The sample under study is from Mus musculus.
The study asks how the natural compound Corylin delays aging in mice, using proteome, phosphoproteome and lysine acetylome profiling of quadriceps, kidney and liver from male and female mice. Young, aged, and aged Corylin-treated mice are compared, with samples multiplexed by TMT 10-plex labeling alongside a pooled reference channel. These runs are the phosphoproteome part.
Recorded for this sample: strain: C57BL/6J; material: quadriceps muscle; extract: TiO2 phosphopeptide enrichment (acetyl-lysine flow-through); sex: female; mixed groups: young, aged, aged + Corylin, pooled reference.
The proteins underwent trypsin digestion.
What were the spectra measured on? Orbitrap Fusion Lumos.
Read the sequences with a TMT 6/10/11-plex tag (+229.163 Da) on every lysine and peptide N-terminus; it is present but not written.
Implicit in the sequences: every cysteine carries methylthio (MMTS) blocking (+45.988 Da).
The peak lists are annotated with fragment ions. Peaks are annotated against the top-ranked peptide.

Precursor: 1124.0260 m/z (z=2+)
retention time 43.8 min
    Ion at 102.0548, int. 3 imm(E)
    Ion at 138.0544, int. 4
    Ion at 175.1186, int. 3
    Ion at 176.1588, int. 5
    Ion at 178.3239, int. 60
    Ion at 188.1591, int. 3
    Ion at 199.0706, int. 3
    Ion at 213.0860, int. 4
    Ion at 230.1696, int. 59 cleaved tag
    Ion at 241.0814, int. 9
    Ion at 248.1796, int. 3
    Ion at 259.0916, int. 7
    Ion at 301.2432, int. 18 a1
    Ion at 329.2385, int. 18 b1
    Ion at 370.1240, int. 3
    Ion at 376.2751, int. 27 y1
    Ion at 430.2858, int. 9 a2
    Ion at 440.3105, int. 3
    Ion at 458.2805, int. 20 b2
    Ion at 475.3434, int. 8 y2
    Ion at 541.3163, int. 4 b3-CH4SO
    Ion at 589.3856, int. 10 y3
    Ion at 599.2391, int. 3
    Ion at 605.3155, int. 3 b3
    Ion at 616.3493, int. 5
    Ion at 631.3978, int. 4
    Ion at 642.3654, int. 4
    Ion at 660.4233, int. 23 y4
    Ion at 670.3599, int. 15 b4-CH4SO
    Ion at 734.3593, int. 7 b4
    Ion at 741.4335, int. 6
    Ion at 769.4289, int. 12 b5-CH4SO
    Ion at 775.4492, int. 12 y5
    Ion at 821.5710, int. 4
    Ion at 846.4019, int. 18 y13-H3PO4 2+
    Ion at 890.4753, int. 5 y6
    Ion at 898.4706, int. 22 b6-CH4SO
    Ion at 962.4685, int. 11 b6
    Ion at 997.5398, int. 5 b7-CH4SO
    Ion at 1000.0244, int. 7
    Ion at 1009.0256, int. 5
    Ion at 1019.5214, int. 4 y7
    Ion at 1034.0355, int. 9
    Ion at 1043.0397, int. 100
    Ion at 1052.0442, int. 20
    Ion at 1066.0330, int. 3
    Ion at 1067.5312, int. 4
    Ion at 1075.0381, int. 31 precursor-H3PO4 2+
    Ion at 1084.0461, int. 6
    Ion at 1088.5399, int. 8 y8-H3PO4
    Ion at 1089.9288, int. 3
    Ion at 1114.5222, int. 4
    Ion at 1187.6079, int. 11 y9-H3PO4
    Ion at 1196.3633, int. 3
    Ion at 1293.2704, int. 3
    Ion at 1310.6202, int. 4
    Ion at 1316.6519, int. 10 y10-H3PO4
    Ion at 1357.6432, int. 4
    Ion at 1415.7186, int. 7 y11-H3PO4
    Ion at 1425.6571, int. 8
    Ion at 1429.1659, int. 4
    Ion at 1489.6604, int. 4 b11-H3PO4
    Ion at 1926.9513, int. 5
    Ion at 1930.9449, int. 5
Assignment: VEM[Oxidation]EVEVS[Phospho]EDDANVK, very high
Formula: C85[13C]8H154N19[15N]2O38PS
Monoisotopic mass: 2246.0431 Da
Intensity explained: 54%
Backbone bonds with an ion: 12 of 14
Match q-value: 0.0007
Source protein: Myosin-binding protein C, slow-type (Mybpc1, A0A571BEN1)
Taxon: Mus musculus
Neutral mass: 2246.037 Da
Order taken from the database: V5-E6, V7-S8